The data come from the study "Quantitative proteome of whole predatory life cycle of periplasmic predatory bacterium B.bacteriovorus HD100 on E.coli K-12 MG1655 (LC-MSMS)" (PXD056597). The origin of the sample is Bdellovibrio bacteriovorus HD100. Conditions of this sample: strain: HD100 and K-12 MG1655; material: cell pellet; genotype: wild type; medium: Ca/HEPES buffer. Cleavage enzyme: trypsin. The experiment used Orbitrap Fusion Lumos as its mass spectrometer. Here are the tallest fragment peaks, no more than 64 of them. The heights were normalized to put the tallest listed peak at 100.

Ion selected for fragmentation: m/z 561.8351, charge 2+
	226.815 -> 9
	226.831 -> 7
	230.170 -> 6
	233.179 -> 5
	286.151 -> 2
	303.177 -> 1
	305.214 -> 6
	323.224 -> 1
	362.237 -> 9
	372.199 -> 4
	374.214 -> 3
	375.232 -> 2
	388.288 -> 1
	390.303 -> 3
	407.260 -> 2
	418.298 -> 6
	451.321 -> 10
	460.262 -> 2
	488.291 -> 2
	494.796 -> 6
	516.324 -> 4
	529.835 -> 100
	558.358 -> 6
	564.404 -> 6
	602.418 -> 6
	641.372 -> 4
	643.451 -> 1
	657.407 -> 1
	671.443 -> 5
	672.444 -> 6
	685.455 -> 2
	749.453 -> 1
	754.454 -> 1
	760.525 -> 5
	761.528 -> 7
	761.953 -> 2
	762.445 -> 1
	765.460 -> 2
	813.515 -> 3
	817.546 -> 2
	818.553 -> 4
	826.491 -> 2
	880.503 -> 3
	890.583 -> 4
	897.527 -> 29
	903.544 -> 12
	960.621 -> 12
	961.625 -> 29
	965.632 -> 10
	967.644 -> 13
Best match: [TMTpro]-LLAM[Oxidation]AGAR
Confidence: 0.90
Share of listed intensity explained: 37%
Bonds covered: 4 of 7
Source protein: Iron-containing redox enzyme family protein (Bd2464, Q6MKD5)
Organism: Bdellovibrio bacteriovorus
Order not shown by the fragments: L2-A3, G6-R8
What each peak is:
	226.815 -> 9 = n/a
	226.831 -> 7 = n/a
	230.170 -> 6 = n/a
	233.179 -> 5 = n/a
	286.151 -> 2 = y3-NH3+
	303.177 -> 1 = y3+
	305.214 -> 6 = intact tag
	323.224 -> 1 = n/a
	362.237 -> 9 = n/a
	372.199 -> 4 = n/a
	374.214 -> 3 = y4+
	375.232 -> 2 = n/a
	388.288 -> 1 = n/a
	390.303 -> 3 = a1+
	407.260 -> 2 = n/a
	418.298 -> 6 = b1+
	451.321 -> 10 = n/a
	460.262 -> 2 = n/a
	488.291 -> 2 = n/a
	494.796 -> 6 = n/a
	516.324 -> 4 = n/a
	529.835 -> 100 = precursor-CH4SO++
	558.358 -> 6 = n/a
	564.404 -> 6 = n/a
	602.418 -> 6 = b3+
	641.372 -> 4 = y7-CH4SO+
	643.451 -> 1 = n/a
	657.407 -> 1 = n/a
	671.443 -> 5 = n/a
	672.444 -> 6 = n/a
	685.455 -> 2 = b4-CH4SO+
	749.453 -> 1 = b4+
	754.454 -> 1 = n/a
	760.525 -> 5 = n/a
	761.528 -> 7 = n/a
	761.953 -> 2 = n/a
	762.445 -> 1 = n/a
	765.460 -> 2 = n/a
	813.515 -> 3 = b6-CH4SO+
	817.546 -> 2 = n/a
	818.553 -> 4 = n/a
	826.491 -> 2 = n/a
	880.503 -> 3 = n/a
	890.583 -> 4 = n/a
	897.527 -> 29 = n/a
	903.544 -> 12 = n/a
	960.621 -> 12 = n/a
	961.625 -> 29 = n/a
	965.632 -> 10 = n/a
	967.644 -> 13 = n/a